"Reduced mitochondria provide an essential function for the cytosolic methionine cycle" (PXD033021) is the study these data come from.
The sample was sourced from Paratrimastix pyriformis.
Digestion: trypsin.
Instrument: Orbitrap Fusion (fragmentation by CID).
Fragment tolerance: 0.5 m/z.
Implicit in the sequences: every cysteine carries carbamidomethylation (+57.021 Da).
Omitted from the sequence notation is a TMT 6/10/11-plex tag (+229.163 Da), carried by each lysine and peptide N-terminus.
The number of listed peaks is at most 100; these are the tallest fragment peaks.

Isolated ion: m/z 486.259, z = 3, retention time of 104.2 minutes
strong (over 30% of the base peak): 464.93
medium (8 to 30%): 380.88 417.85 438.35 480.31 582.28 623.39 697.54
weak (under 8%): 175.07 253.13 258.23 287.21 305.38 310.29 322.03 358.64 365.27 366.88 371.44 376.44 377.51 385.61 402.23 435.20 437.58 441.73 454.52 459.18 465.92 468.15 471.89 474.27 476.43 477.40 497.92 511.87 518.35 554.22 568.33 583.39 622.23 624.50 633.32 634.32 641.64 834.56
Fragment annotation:
ion	m/z
b(5)^2+	438.35
b(3)	623.39
y(5)	697.54
b(4)^2+	380.88
parent-H2O^3+	480.31
y(4)	582.28
y(6)^2+	417.85
b(2)	476.43
b(6)^2+	511.87
y(3)	435.20
b(3) isotope	624.50
b(7)^2+	568.33
y(4) isotope	583.39
b(2) isotope	477.40
Call: FVFHDFIM[Oxidation]R - confident, 99%
Modified residues: oxidation on M8; Calculated monoisotopic mass: 1455.7536 Da; Matched intensity: 47%; Backbone bonds with an ion: 6 of 8; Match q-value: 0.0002; Source protein: Uncharacterized protein (PAPYR_4412, A0ABQ8UPM6); Residues: 143-151; Stretches of unproven order: F1-V2, M8-R9